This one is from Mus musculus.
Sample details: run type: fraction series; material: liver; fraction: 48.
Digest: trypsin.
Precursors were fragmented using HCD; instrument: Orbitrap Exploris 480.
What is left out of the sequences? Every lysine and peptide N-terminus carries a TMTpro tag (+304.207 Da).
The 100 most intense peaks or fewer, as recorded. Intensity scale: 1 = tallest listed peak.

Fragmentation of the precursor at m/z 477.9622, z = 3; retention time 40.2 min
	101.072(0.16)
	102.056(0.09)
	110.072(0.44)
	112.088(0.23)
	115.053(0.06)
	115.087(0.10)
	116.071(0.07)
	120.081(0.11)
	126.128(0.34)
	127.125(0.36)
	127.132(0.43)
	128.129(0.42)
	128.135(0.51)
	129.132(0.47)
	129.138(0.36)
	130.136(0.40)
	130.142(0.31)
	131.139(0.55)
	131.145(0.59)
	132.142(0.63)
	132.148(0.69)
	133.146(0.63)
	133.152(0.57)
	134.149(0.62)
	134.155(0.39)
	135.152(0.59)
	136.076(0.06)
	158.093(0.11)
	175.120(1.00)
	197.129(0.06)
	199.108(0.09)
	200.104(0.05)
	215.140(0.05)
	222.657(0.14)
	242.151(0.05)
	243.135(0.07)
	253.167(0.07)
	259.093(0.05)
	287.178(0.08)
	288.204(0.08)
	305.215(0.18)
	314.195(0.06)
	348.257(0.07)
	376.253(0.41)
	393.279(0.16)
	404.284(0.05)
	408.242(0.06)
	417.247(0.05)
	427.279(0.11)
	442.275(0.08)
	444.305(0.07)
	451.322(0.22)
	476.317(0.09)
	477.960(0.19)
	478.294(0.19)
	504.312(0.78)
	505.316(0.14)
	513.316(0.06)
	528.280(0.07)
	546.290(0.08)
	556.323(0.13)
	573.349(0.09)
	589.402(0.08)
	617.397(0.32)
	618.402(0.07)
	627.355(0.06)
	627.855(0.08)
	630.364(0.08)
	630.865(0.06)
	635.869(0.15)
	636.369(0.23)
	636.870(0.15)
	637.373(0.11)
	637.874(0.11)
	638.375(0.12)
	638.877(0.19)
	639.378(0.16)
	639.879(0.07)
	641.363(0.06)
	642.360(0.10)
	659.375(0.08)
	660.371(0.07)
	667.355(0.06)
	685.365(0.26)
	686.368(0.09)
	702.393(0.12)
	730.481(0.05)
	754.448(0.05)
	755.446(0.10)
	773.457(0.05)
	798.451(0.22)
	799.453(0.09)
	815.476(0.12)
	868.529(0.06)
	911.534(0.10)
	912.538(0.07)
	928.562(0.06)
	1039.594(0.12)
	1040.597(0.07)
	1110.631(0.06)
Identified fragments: 101.07 [immonium Q], 102.06 [immonium E], 112.09 [immonium R-NH3], 126.13 [tag reporter], 127.13 [tag reporter], 127.13 [tag reporter], 128.13 [tag reporter], 128.14 [tag reporter], 129.13 [tag reporter], 129.14 [tag reporter], 130.14 [tag reporter], 130.14 [tag reporter], 131.14 [tag reporter], 131.15 [tag reporter], 132.14 [tag reporter], 132.15 [tag reporter], 133.15 [tag reporter], 133.15 [tag reporter], 134.15 [tag reporter], 134.16 [tag reporter], 135.15 [tag reporter], 158.09 [y1-NH3], 175.12 [y1], 215.14 [internal-LE-CO], 222.66 [y3(2+)], 242.15 [internal-QL], 243.14 [internal-LE], 259.09 [internal-EE], 287.18 [y4(2+)], 305.22 [intact tag], 314.20 [y2-NH3], 348.26 [a1], 376.25 [b1], 408.24 [y6(2+)], 427.28 [y3-NH3], 444.31 [y3], 476.32 [a2], 477.96 [parent(3+)], 478.29 [parent(3+) M+1], 504.31 [b2], 505.32 [b2 M+1], 528.28 [internal-EELR], 556.32 [y4-NH3], 573.35 [y4], 589.40 [a3], 617.40 [b3], 618.40 [b3 M+1], 685.37 [y5-NH3], 686.37 [y5-NH3 M+1], 702.39 [y5], 730.48 [b4], 798.45 [y6-NH3], 799.45 [y6-NH3 M+1], 815.48 [y6], 911.53 [y7-NH3], 912.54 [y7-NH3 M+1], 928.56 [y7], 1039.59 [y8-NH3], 1040.60 [y8-NH3 M+1]
First choice: AQLLEELRR, probability 0.99
Chemical formula: C56[13C]7H111N17[15N]2O18
Calculated mass: 1430.8530 Da
Precursor mass error: +8.2 ppm
Explained intensity: 79%
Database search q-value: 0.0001
Order not fixed by the main ion series: L7-R8